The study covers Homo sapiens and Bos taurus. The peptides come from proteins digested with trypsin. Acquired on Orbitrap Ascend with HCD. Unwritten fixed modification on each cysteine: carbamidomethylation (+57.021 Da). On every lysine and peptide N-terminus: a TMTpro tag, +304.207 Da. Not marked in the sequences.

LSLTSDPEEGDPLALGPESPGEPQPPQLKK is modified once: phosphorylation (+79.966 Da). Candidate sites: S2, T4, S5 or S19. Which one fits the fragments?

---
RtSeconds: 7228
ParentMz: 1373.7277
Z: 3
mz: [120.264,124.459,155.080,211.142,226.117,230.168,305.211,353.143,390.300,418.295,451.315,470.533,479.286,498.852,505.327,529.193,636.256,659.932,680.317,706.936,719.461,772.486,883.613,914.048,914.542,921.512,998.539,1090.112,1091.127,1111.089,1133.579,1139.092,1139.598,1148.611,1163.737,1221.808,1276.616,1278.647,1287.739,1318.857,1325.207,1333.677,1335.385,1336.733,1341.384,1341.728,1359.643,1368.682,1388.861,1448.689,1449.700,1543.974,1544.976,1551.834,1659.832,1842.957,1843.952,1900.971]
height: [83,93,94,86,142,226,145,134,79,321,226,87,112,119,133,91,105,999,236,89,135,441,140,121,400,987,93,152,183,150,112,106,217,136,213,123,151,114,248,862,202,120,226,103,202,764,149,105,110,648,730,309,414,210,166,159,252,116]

The site turns out to be S19: LSLTSDPEEGDPLALGPES[Phospho]PGEPQPPQLKK. b6 at 921.512, b10 at 1333.677 and b11 at 1448.689: consistent with S19, not with S5. ion(s): b4 at 719.461, b6 at 921.512 and b11 at 1448.689 | fits: S19 | does not fit: T4. Localization to S19 is in line with b4 at 719.461, b6 at 921.512 and b11 at 1448.689; localization to S2 is not.

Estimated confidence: 99%
Peaks accounted for:
y1: 451.315
y2: 883.613
y3++: 498.852
y5: 1221.808
y6: 1318.857
y6++: 659.932
y8: 1543.974
y8++: 772.486
y11++: 914.048
y15++: 1139.092
b1: 418.295
b2: 505.327
b4: 719.461
b6: 921.512
b10: 1333.677
b11: 1448.689
b15: 1842.957
y15-H3PO4++: 1090.112
a1: 390.300
GP internal: 155.080
PL internal: 211.142
PQ internal: 226.117
intact tag: 305.211
y15++ isotope: 1139.598
b11 isotope: 1449.700
y8 isotope: 1544.976
b15 isotope: 1843.952